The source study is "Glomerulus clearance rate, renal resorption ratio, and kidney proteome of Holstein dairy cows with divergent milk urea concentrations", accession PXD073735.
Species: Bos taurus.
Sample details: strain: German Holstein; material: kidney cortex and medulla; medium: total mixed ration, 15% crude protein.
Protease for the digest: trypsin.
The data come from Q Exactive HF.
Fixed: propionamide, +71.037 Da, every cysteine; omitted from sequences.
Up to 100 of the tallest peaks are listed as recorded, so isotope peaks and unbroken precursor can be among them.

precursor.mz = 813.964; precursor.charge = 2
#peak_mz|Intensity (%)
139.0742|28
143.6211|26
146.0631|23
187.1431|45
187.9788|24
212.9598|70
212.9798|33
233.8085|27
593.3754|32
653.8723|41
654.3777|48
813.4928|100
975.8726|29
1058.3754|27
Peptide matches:
1. ISKPDLKPFTPEVR: possible
Peak assignments: b6 (654.38)